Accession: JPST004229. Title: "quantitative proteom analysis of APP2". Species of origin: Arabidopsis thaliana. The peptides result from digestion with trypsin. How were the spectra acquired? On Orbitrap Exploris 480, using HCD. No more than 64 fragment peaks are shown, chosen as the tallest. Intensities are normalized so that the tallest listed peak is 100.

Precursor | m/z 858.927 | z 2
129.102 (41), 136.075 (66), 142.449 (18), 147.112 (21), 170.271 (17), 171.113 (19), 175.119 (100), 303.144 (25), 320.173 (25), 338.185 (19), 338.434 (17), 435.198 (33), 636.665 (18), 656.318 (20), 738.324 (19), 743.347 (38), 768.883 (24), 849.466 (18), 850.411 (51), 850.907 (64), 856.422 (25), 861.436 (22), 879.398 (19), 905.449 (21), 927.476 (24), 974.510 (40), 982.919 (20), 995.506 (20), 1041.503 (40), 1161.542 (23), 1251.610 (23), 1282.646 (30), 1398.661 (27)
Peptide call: YRDQLNALYNYGAR
Match confidence: high, 99%
Monoisotopic mass: 1715.8380 Da
Intensity explained: 64%
Cleavages seen: 8 of 13
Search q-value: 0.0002
Observed mass: 1715.839 Da
Stretches of unproven order: Y1-R2, Q4-L5, Y9-N10, Y11-A13
Ion assignments:
Y immonium	136.075
y1	175.119
b2-NH3	303.144
b2	320.173
b3	435.198
y6	743.347
y13-NH3^2	768.883
precursor-NH3^2	850.411
precursor-NH3^2 M+1	850.907
y7	856.422
b7	861.436
y8	927.476
b8	974.510
y9	1041.503
b10	1251.610
y11	1282.646